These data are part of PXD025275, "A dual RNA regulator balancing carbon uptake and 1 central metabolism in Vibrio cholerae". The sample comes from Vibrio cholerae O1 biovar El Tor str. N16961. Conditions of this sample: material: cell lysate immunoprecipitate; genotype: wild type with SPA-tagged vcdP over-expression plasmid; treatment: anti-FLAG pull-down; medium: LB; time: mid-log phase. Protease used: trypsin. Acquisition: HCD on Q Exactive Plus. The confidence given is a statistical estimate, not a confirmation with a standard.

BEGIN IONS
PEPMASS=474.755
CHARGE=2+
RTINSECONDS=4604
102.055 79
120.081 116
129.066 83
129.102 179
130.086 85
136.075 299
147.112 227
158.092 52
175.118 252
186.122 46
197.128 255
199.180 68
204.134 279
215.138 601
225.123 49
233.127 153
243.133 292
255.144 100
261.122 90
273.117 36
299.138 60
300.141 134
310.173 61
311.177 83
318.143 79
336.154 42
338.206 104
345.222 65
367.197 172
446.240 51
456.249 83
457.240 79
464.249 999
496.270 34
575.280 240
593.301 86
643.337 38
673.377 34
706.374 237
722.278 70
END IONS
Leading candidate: EILEPYGK
P(correct): 99%
Modifications: none; Theoretical neutral mass: 947.4964 Da; Neutral mass: 947.495 Da; Residues the ladder does not order: E1-I2, L3-E4
Annotated peaks: a1 = 102.055, y1-H2O = 129.102, y1-NH3 = 130.086, imm. Y = 136.075, y1 = 147.112, y2-H2O = 186.122, y2 = 204.134, a2 = 215.138, b2-H2O = 225.123, int(PY-CO) = 233.127, b2 = 243.133, int(PY) = 261.122, int(PYG) = 318.143, b3-H2O = 338.206, y3 = 367.197, y4-H2O = 446.240, y4 = 464.249, y5-H2O = 575.280, y6 = 706.374